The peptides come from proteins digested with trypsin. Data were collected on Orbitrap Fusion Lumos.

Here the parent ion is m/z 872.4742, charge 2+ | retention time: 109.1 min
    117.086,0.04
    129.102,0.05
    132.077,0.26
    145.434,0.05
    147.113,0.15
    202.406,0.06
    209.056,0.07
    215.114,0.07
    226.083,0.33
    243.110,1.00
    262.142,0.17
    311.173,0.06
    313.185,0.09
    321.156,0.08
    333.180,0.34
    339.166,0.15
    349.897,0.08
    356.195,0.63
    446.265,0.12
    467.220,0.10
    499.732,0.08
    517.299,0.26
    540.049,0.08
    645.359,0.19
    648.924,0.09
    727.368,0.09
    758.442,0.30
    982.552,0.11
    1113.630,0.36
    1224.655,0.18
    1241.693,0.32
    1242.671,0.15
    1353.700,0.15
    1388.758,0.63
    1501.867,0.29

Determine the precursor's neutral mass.
With 1.00728 as the proton mass, (m/z − 1.00728) × 2 = 1742.934 Da.

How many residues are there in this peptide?
It contains 15 residues.

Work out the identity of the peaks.
147.113 is y1 +K | 262.142 is y2 +D | 333.180 is y3 +A | 446.265 is y4 +I | 517.299 is y5 +A | 645.359 is y6 +Q | 758.442 is y7 +L | 1113.630 is y10 +NQL | 1241.693 is y11 +Q | 1388.758 is y12 +F | 243.110 is b2 +NQ | 356.195 is b3 +L | 129.102 is y1-H2O | 982.552 is y9-NH3 | 1224.655 is y11-NH3 | 226.083 is b2-NH3 | 339.166 is b3-NH3 | 215.114 is a2

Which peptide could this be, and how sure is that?
NQLFQNQLLQAIADK
Est. probability: 0.99

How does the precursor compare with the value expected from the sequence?
Calculation gives m/z 872.4730, hence an error of +1.3 ppm.

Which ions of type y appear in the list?
y1, y2, y3, y4, y5, y6, y7, y10, y11 and y12.

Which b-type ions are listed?
b2 and b3.

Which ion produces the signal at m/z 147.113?
m/z 147.113, ion y1, the last residue (K), charge 1+.